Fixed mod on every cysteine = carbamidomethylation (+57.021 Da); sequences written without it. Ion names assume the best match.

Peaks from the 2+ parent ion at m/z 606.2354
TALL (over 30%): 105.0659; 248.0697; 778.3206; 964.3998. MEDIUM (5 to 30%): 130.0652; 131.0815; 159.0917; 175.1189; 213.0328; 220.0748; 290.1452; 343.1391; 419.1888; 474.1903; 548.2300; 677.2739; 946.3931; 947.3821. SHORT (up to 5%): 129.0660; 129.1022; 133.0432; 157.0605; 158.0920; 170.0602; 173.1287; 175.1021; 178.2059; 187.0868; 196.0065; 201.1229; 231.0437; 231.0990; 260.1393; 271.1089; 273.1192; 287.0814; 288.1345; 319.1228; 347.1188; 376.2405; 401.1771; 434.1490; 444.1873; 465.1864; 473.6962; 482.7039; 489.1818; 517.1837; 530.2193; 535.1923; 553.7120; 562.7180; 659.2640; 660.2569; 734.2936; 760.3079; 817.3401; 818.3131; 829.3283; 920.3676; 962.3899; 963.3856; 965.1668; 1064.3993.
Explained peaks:
m/z 964.3998: y7
m/z 778.3206: y6
m/z 248.0697: b2
m/z 677.2739: y5
m/z 159.0917: Imm-W
m/z 548.2300: y4
m/z 175.1189: y1
m/z 220.0748: a2
m/z 290.1452: y2
m/z 419.1888: y3
m/z 946.3931: y7-18
m/z 474.1903: y7-17^2+
m/z 947.3821: y7-17
m/z 659.2640: y5-18
m/z 319.1228: int CW-28
m/z 434.1490: b3
m/z 562.7180: y8^2+
m/z 760.3079: y6-18
m/z 347.1188: int CW
m/z 530.2193: y4-18
m/z 288.1345: int WT
m/z 553.7120: y8-18^2+
m/z 273.1192: y2-17
m/z 133.0432: Imm-C(cam)
m/z 489.1818: int TEEE
m/z 517.1837: b4-18
m/z 473.6962: y7-18^2+
m/z 260.1393: int WT-28
m/z 231.0990: int TE
m/z 482.7039: y7^2+
m/z 535.1923: b4
m/z 401.1771: y3-18
m/z 158.0920: y1-17
Suggested sequence: SCWTEEEDR
Assignment confidence: very high, 99%
Share of listed intensity explained: 77%; Residues whose order the peaks leave open: none

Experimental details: The fragments were produced by HCD. The sample consists of synthetic peptides.